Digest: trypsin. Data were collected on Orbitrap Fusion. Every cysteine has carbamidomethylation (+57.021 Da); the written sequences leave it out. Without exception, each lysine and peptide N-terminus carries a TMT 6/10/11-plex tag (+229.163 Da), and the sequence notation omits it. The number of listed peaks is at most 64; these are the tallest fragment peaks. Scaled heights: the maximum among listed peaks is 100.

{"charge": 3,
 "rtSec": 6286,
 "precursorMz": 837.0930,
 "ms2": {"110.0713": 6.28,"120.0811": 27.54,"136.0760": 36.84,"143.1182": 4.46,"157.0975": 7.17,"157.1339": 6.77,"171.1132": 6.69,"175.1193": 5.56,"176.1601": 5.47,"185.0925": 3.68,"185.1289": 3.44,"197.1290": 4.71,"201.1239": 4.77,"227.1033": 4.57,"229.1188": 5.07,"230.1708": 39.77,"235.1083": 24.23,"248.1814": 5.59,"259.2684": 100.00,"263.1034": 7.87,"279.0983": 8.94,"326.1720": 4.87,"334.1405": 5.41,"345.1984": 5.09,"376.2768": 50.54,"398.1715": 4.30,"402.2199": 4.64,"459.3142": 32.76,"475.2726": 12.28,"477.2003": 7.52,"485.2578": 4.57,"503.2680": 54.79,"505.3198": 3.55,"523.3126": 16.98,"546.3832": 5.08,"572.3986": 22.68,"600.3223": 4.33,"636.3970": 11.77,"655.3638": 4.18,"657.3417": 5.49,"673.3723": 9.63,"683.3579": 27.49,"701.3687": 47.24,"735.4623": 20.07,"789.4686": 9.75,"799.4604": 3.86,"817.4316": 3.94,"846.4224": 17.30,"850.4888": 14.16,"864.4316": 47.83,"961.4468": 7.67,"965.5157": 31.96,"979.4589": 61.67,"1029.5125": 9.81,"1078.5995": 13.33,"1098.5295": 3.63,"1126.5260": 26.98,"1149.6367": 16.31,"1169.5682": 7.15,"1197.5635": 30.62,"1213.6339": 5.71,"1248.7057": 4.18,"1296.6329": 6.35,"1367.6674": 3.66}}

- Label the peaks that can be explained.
  y1 +K 376.2768; y2 +M(+15.99) 523.3126; y3 +L 636.3970; y4 +Y 799.4604; y6 +DD 1029.5125; y8 +AI 1213.6339; b1 +D 345.1984; b2 +G 402.2199; b3 +T 503.2680; b4 +P 600.3223; b5 +T 701.3687; b6 +Y 864.4316; b7 +N(+0.98) 979.4589; b8 +F 1126.5260; b9 +A 1197.5635; b10 +V 1296.6329; b11 +A 1367.6674; y2-CH4SO 459.3142; y3-CH4SO 572.3986; y4-CH4SO 735.4623; y5-CH4SO 850.4888; y6-CH4SO 965.5157; y7-CH4SO 1078.5995; y8-CH4SO 1149.6367; y9-CH4SO 1248.7057; b3-H2O 485.2578; b5-H2O 683.3579; b6-H2O 846.4224; b7-H2O 961.4468; a3 475.2726; a5 673.3723; a8 1098.5295; a9 1169.5682; internal AV-CO 143.1182; internal AI-CO 157.1339; internal AV 171.1132; internal AI 185.1289; internal ID-CO 201.1239; internal ID 229.1188; internal N(+0.98)F-CO 235.1083; internal N(+0.98)F 263.1034; internal YN(+0.98) 279.0983; internal N(+0.98)FA 334.1405; internal PTYN(+0.98) 477.2003; immonium F 120.0811; immonium Y 136.0760; tag ion 230.1708

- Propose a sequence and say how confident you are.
  DGTPTYN(+0.98)FAVAIDDYLM(+15.99)K (prob. 99%)

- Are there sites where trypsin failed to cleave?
  The peptide contains none.

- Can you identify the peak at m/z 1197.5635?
  You are looking at b9 at m/z 1197.5635, which corresponds to the first 9 residues (DGTPTYNFA), charge 1+.

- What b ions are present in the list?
  b1, b2, b3, b4, b5, b6, b7, b8, b9, b10 and b11.